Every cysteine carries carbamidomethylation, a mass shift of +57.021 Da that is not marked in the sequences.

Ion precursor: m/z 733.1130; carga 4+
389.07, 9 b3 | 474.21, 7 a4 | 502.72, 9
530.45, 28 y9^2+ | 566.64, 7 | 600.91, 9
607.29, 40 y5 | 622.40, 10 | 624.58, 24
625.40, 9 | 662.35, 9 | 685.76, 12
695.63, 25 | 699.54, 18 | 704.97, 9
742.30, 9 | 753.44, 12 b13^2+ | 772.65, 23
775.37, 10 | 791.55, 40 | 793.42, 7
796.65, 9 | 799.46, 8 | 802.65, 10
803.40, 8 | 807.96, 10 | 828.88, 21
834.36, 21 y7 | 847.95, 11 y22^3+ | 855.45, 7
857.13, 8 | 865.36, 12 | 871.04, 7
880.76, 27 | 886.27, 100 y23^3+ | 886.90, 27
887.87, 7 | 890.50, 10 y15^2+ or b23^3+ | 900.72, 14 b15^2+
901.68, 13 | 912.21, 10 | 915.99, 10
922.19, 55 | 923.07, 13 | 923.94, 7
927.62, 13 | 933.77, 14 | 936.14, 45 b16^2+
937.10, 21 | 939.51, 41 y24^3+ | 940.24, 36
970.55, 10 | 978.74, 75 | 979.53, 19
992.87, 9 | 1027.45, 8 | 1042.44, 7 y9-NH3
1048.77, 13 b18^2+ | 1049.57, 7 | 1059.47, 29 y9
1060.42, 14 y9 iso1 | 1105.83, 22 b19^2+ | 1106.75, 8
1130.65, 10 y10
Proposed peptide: ICDLLVANNHFAHFFAPQNLTNMNK
Match confidence: 99%
Mods: only the fixed ones | Precursor mass error: +2.2 ppm | Cleavages seen: 9 of 24 | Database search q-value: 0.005 | Source protein: Inter-alpha-trypsin inhibitor heavy chain H1 (ITIH1, P19827) | Residues: 267-291 | Species: Homo sapiens | Stretches of unproven order: L4-H13, P17-Q18, T21-K25

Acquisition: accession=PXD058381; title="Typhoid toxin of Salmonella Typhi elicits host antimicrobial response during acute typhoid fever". Source species: Homo sapiens. Sample conditions: material: blood plasma, immunodepleted of 14 abundant proteins. Digestion of the proteins employed trypsin. Data were collected with CID fragmentation on LTQ Orbitrap Elite. Fragment m/z values are accurate only to about 0.5.